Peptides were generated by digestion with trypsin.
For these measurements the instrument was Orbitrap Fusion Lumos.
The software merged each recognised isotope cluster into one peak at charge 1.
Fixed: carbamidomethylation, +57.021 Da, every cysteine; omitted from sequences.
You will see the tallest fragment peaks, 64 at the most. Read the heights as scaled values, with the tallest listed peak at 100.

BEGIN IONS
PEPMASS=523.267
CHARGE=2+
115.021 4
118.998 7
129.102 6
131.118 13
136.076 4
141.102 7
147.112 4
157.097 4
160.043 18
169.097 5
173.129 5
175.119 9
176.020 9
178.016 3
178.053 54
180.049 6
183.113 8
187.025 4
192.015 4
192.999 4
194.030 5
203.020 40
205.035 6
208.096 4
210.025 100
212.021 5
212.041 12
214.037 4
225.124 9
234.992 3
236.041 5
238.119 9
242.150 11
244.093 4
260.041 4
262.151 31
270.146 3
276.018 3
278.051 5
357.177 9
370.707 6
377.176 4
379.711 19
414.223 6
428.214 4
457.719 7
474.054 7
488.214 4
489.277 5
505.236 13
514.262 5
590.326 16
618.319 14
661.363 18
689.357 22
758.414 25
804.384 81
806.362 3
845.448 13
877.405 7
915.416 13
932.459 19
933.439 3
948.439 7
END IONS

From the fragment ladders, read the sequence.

The 2+ precursor ion, m/z 523.267, has neutral mass 1044.519 Da.

y ladder from the C-terminus, baseline water + proton = 19.018:
y1 175.119: +156.101 = R
y2 262.151: +87.032 = S
y3 377.176: +115.025 = D
y4 505.236: +128.060 = Q
y5 618.319: +113.083 = L/I
y6 689.357: +71.038 = A
y7 804.384: +115.027 = D
From the final y ion to the whole peptide (MH+): 241.14 = a gap, perhaps L/I + Q

The b ions, taken from the N-terminus, build up from a proton (1.007):
b2 242.150: +241.143 = a gap, perhaps L/I + Q
b3 357.177: +115.027 = D
b4 428.214: +71.037 = A

Result: [241.143 Da]DALQDSR, incomplete where a mass is shown. L = Leu or Ile.

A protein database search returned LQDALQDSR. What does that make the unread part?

LQ weighs 241.143, for the gap of 241.143.
Whole peptide: calculated 1044.520 Da, measured 1044.519.

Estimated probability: 0.99
Peak labels:
- 175.12: y1
- 262.15: y2
- 377.18: y3
- 505.24: y4
- 618.32: y5
- 689.36: y6
- 804.38: y7
- 242.15: b2
- 357.18: b3
- 428.21: b4
- 488.21: y4-NH3
- 915.42: y8-NH3
- 457.72: y8-H2O^2
- 225.12: b2-NH3
- 514.26: p-H2O^2